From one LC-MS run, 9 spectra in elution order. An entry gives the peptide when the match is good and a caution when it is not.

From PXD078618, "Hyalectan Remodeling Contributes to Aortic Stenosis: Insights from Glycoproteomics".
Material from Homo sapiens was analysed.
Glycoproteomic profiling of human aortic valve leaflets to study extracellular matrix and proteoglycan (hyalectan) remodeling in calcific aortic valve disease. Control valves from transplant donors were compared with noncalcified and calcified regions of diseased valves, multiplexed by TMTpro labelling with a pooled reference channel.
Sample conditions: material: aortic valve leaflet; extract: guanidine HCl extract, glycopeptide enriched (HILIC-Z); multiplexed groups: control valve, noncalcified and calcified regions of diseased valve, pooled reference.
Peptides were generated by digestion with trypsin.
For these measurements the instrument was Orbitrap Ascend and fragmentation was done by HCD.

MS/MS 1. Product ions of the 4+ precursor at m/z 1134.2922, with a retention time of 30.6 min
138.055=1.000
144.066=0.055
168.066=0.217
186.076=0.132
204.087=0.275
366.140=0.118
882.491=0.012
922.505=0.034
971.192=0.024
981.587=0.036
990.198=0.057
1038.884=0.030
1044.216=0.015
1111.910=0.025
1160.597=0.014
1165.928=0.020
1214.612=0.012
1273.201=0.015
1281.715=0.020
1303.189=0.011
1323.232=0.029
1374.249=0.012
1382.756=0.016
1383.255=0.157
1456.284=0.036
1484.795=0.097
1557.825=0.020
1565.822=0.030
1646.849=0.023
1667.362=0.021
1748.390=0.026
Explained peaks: nothing assigned
Top hit: no reliable match
Measured neutral mass: 4533.140 Da

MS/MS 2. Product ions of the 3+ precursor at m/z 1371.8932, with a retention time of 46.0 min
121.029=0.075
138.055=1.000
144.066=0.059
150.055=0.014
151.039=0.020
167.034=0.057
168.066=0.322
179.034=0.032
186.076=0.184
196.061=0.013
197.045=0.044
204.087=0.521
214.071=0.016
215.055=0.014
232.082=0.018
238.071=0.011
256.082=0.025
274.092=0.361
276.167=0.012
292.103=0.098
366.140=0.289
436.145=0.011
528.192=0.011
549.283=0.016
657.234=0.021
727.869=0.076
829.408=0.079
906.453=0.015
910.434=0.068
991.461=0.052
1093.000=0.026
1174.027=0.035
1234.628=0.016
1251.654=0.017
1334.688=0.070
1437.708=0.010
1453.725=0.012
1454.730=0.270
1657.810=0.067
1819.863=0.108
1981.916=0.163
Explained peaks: y2 at 276.167 | b2 at 549.283 | ox HexNAc fragment at 138.055 | ox HexNAc fragment at 144.066 | ox HexNAc-2H2O at 168.066 | ox HexNAc-H2O at 186.076 | ox HexNAc at 204.087 | ox NeuAc-H2O at 274.092 | ox NeuAc at 292.103 | ox HexHexNAc at 366.140 | ox Hex2HexNAc at 528.192 | ox HexHexNAcNeuAc at 657.234 | Y1(2+) at 727.869 | Y2(2+) at 829.408 | Y3(2+) at 910.434 | Y4(2+) at 991.461 | Y0 at 1251.654 | Y1 at 1454.730 | Y2 at 1657.810 | Y3 at 1819.863 | Y4 at 1981.916
Top hit: (tmtpro)-EDALN(HexNAc5Hex6NeuAc3)ETR selected as M+1 (0.90)
Intensity explained: 88%
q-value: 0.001
Protein: Clusterin (CLU, P10909)
Measured neutral mass: 4112.658 Da (M+1 peak)

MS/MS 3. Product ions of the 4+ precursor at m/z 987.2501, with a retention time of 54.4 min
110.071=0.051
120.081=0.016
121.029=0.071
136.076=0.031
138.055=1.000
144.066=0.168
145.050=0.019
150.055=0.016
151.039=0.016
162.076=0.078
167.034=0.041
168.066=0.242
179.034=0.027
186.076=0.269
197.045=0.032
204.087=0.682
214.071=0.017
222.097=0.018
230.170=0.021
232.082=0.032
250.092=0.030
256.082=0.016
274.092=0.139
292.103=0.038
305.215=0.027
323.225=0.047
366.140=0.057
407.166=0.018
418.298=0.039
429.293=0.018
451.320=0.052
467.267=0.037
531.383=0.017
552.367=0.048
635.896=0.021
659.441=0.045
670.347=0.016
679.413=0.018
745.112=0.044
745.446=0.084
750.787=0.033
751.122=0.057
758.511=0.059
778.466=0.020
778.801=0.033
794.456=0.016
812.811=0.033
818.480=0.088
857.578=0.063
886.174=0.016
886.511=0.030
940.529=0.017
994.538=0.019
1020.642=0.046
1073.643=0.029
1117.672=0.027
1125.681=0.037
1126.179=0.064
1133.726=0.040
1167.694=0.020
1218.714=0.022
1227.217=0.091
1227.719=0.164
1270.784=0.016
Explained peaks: y1 at 451.320 | y2 at 552.367 | b1 at 418.298 | b2 at 531.383 | b3 at 659.441 | b4 at 758.511 | b5 at 857.578 | b6 at 1020.642 | b7 at 1133.726 | b8 at 1270.784 | b8(2+) at 635.896 | b9(2+) at 679.413 | ox HexNAc fragment at 138.055 | ox HexNAc fragment at 144.066 | ox HexNAc-2H2O at 168.066 | ox HexNAc-H2O at 186.076 | ox HexNAc at 204.087 | ox HexHexNAc at 366.140 | Y0(3+) at 750.787 | Y1(3+) at 818.480 | Y2(3+) at 886.174 | Y0(2+) at 1125.681 | Y1(2+) at 1227.217 | Imm-H at 110.071 | Imm-Y at 136.076 | tag ion at 305.215 | Y0(3+) M+1 at 751.122 | Y2(3+) M+1 at 886.511 | Y0(2+) M+1 at 1126.179 | Y1(2+) M+1 at 1227.719
Top hit: (tmtpro)-LLQVVYLHSNNITK(tmtpro) plus an N-glycan near 1696 Da; its composition is open (0.90)
Measured neutral mass: 3944.971 Da

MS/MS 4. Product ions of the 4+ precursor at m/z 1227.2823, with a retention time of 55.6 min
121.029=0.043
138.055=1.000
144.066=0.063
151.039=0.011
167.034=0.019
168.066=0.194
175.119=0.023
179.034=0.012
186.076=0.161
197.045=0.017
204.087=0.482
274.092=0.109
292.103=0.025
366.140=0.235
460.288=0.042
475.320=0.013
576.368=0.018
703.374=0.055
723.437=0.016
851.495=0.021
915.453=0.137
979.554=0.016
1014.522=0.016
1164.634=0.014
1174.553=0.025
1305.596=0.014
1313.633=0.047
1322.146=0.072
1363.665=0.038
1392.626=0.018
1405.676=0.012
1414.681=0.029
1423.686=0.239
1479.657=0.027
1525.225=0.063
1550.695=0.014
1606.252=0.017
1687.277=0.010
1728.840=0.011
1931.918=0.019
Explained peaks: y1 at 175.119 | y4 at 460.288 | y6 at 703.374 | y8 at 915.453 | y9 at 1014.522 | y10 at 1174.553 | y11 at 1305.596 | y12 at 1392.626 | y13 at 1479.657 | y14 at 1550.695 | b2 at 475.320 | b3 at 576.368 | b4 at 723.437 | b5 at 851.495 | b6 at 979.554 | b8 at 1164.634 | b13 at 1728.840 | ox HexNAc fragment at 138.055 | ox HexNAc fragment at 144.066 | ox HexNAc-2H2O at 168.066 | ox HexNAc-H2O at 186.076 | ox HexNAc at 204.087 | ox NeuAc-H2O at 274.092 | ox NeuAc at 292.103 | ox HexHexNAc at 366.140 | Y0(2+) at 1322.146 | Y1(2+) at 1423.686 | Y2(2+) at 1525.225 | Y3(2+) at 1606.252 | Y4(2+) at 1687.277
Top hit: (tmtpro)-GLTFQQNASSMC(cam)VPDQDTAIR, glycosylated (about 2263 Da of glycan, composition uncertain) (0.90)
Measured neutral mass: 4905.100 Da

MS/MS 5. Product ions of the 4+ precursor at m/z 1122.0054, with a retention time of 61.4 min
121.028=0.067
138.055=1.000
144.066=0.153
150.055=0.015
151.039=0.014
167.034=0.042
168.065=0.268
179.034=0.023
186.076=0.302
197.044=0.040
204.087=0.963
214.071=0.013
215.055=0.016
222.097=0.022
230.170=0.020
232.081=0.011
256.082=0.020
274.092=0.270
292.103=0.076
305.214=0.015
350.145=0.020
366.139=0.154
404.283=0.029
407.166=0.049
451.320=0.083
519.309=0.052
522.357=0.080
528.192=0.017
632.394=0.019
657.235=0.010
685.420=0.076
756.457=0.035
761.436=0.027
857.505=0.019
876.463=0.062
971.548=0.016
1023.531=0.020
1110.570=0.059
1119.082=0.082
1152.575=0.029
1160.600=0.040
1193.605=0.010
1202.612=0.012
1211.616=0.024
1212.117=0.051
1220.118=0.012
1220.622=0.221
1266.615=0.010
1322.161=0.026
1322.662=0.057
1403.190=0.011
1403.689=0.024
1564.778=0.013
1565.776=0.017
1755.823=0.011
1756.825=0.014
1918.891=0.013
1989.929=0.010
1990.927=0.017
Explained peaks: y1 at 451.320 | y2 at 522.357 | y3 at 685.420 | y4 at 756.457 | y5 at 857.505 | y6 at 971.548 | b1 at 404.283 | b2 at 519.309 | b3 at 632.394 | b4 at 761.436 | b5 at 876.463 | b6 at 1023.531 | b7 at 1152.575 | b8 at 1266.615 | ox HexNAc fragment at 138.055 | ox HexNAc fragment at 144.066 | ox HexNAc-2H2O at 168.065 | ox HexNAc-H2O at 186.076 | ox HexNAc at 204.087 | ox NeuAc-H2O at 274.092 | ox NeuAc at 292.103 | ox HexHexNAc at 366.139 | ox Hex2HexNAc at 528.192 | ox HexHexNAcNeuAc at 657.235 | Y0(2+) at 1119.082 | Y1(2+) at 1220.622 | Y2(2+) at 1322.161 | Y3(2+) at 1403.190 | tag ion at 305.214 | Y2(2+) M+1 at 1322.662 | Y3(2+) M+1 at 1403.689
Top hit: (tmtpro)-VDLEDFENNTAYAK(tmtpro) carrying about 2247 Da of N-glycan of unsettled composition, taking the precursor as the M+1 isotope peak (0.90)
Measured neutral mass: 4483.992 Da

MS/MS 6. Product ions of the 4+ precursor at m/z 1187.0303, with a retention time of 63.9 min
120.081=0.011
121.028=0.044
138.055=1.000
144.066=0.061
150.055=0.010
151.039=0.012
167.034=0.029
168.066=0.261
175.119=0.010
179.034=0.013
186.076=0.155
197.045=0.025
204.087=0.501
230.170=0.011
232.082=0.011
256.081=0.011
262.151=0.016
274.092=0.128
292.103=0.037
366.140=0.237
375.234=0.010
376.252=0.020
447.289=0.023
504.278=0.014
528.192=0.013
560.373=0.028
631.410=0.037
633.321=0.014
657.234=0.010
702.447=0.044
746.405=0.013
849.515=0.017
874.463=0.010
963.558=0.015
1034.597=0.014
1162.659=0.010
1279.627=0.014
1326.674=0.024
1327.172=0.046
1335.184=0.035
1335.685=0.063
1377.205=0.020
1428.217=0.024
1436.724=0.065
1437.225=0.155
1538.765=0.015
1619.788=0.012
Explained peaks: y1 at 175.119 | y2 at 262.151 | y3 at 375.234 | y4 at 504.278 | y5 at 633.321 | y6 at 746.405 | y7 at 874.463 | y11 at 1279.627 | b1 at 376.252 | b2 at 447.289 | b3 at 560.373 | b4 at 631.410 | b5 at 702.447 | b6 at 849.515 | b7 at 963.558 | b8 at 1034.597 | b9 at 1162.659 | ox HexNAc fragment at 138.055 | ox HexNAc fragment at 144.066 | ox HexNAc-2H2O at 168.066 | ox HexNAc-H2O at 186.076 | ox HexNAc at 204.087 | ox NeuAc-H2O at 274.092 | ox NeuAc at 292.103 | ox HexHexNAc at 366.140 | ox Hex2HexNAc at 528.192 | ox HexHexNAcNeuAc at 657.234 | Y0(2+) at 1335.184 | Y1(2+) at 1436.724 | Imm-F at 120.081 | Y0(2+) M+1 at 1335.685 | Y1(2+) M+1 at 1437.225
Top hit: (tmtpro)-AALAAFNAQNN(HexNAc4Hex6NeuAc1)GSNFQLEEISR (0.90)
Error: +2.0 ppm
Intensity explained: 91%
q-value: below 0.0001
Protein: Alpha-2-HS-glycoprotein (AHSG, P02765)
Measured neutral mass: 4744.092 Da

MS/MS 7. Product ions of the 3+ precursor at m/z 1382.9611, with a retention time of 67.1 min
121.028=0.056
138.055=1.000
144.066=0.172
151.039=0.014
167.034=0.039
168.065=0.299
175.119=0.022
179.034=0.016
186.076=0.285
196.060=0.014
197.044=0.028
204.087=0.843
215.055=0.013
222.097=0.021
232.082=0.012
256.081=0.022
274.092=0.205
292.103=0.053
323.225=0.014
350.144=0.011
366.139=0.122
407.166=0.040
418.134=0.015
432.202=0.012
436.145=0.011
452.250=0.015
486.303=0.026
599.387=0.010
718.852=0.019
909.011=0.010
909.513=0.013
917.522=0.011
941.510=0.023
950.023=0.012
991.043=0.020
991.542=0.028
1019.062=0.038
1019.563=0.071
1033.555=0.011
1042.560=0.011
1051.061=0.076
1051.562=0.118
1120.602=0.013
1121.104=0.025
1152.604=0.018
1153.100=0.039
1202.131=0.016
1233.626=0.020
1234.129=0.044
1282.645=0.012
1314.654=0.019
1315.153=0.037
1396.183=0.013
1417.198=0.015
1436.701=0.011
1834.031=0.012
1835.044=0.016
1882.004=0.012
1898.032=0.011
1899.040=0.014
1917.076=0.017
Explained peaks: y1 at 175.119 | y4 at 486.303 | y5 at 599.387 | b1 at 452.250 | ox HexNAc fragment at 138.055 | ox HexNAc fragment at 144.066 | ox HexNAc-2H2O at 168.065 | ox HexNAc-H2O at 186.076 | ox HexNAc at 204.087 | ox NeuAc-H2O at 274.092 | ox NeuAc at 292.103 | ox HexHexNAc at 366.139 | Y1(2+) at 1051.061 | Y3(2+) at 1233.626 | Y4(2+) at 1314.654 | Y0 at 1898.032 | Y1(2+) M+1 at 1051.562 | Y3(2+) M+1 at 1234.129 | Y4(2+) M+1 at 1315.153 | Y0 M+1 at 1899.040
Top hit: (tmtpro)-M(ox)IENGSLSFLPTLR carrying about 2247 Da of N-glycan of unsettled composition, taking the precursor as the M+2 isotope peak (0.90)
Measured neutral mass: 4145.861 Da

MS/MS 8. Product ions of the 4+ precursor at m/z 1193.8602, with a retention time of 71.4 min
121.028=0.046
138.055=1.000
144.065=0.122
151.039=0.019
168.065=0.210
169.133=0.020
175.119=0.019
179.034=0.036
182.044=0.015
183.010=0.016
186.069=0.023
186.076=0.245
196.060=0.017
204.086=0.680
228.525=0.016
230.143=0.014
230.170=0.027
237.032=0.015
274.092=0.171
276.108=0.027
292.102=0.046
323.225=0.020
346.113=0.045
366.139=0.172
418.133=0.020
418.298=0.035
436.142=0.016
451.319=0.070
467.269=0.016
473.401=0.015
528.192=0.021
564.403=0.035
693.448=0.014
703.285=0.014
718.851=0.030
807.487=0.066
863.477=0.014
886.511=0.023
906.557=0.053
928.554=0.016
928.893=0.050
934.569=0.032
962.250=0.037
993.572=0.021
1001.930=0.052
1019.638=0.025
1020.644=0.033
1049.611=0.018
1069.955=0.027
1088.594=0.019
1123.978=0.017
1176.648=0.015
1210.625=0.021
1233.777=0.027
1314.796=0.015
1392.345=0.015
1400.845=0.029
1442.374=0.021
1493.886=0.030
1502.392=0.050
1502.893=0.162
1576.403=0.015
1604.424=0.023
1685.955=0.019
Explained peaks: y1 at 451.319 | y2 at 564.403 | y3 at 693.448 | y4 at 807.487 | y5 at 906.557 | y6 at 1019.638 | y8 at 1233.777 | b1 at 418.298 | ox HexNAc fragment at 138.055 | ox HexNAc fragment at 144.065 | ox HexNAc-2H2O at 168.065 | ox HexNAc-H2O at 186.076 | ox HexNAc at 204.086 | ox HexHexNAc at 366.139 | ox Hex2HexNAc at 528.192 | Y1(3+) at 1001.930 | Y0(2+) at 1400.845 | Y1(2+) at 1502.392 | Y1(2+) M+1 at 1502.893
Top hit: (tmtpro)-IFLK(tmtpro)EVNDTLLVNELK(tmtpro) carrying about 1972 Da of N-glycan of unsettled composition (0.90)
Measured neutral mass: 4771.412 Da

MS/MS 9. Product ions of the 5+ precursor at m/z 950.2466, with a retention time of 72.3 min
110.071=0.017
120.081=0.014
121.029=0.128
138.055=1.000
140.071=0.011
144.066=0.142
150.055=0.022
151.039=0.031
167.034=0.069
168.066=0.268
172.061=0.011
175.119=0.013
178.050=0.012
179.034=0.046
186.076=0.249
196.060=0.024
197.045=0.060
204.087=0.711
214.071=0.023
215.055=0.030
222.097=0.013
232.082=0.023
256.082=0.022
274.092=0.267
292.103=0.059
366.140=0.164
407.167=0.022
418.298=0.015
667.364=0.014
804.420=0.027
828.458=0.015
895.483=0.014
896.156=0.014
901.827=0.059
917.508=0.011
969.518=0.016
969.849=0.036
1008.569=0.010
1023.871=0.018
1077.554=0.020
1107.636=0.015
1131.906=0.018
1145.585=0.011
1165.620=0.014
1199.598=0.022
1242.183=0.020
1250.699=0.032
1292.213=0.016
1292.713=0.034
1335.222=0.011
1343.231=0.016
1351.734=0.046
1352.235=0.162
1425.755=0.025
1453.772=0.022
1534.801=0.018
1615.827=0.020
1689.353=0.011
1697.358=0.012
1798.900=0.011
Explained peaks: nothing assigned
Top hit: no peptide assigned
Measured neutral mass: 4746.197 Da